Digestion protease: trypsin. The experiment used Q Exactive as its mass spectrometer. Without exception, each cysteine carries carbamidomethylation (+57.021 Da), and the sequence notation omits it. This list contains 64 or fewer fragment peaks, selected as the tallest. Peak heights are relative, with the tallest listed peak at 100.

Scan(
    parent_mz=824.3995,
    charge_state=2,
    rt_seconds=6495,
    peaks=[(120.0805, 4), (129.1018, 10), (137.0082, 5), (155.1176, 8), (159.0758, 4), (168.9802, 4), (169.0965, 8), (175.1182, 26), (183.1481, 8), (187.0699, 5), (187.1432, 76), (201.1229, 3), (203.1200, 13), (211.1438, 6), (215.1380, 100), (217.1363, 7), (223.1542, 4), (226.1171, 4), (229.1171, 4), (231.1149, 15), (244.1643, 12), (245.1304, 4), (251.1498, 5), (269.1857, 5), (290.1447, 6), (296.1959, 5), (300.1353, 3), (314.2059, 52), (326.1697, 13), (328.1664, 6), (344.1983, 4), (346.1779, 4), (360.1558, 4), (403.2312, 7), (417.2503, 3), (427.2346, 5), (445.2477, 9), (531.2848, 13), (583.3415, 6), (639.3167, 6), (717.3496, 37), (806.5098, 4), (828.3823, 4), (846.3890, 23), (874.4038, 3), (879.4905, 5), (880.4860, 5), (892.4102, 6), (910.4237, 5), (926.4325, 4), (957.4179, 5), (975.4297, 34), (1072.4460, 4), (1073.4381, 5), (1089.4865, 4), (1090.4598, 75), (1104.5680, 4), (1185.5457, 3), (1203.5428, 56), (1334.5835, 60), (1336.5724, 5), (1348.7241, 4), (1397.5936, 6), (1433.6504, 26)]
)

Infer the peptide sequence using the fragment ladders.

Since the precursor at m/z 824.3995 has charge 2+, its neutral mass is 1646.784 Da.

For the y series, read from the C-terminus and start from water plus a proton (19.018):
y1 175.1182: +156.1004 = R
y2 290.1447: +115.0265 = D
y3 403.2312: +113.0865 = L/I
y4 531.2848: +128.0536 = Q
y? 717.3496: +186.0648 = a gap consistent with W, or A + D, or E + G
y? 846.3890: +129.0394 = a mass that would fit E
y? 975.4297: +129.0407 = E
y? 1090.4598: +115.0301 = D
y? 1203.5428: +113.0830 = L/I
y? 1334.5835: +131.0407 = M
y? 1433.6504: +99.0669 = V
Final y -> MH+: 214.14 = a gap consistent with L/I + T

The b ladder begins at 1.007 (a proton) and is read from the N-terminus:
b2 215.1380: +214.1307 = a gap consistent with L/I + T
b3 314.2059: +99.0679 = V
b4 445.2477: +131.0418 = M

From these steps alone: [214.1307 Da]VMLDE[129.0394 Da][186.0648 Da]QLDR. L is written for L/I.

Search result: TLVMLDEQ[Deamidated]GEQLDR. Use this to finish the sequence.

TL weighs 214.132, for the gap of 214.1307.
Q[Deamidated] weighs 129.043, for the gap of 129.0394.
GE weighs 186.064, for the gap of 186.0648.
Calculated mass 1646.782 Da; observed 1646.784 Da.

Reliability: 0.99
Labelled peaks:
- internal Q[Deamidated]G-CO, 159.08
- y1, 175.12
- internal Q[Deamidated]G, 187.07
- a2, 187.14
- internal LD-CO, 201.12
- internal VM-CO, 203.12
- b2, 215.14
- internal ML-CO, 217.14
- internal LD, 229.12
- internal VM, 231.11
- internal ML, 245.13
- y2, 290.14
- b3-H2O, 296.20
- b3, 314.21
- internal LVM, 344.20
- internal MLD, 360.16
- y3, 403.23
- a4, 417.25
- b4-H2O, 427.23
- b4, 445.25
- y4, 531.28
- y6, 717.35
- y7-H2O, 828.38
- y7, 846.39
- y8-H2O, 957.42
- y8, 975.43
- y9-H2O, 1072.45
- y9-NH3, 1073.44
- y9, 1090.46
- y10, 1203.54
- y11, 1334.58
- y12, 1433.65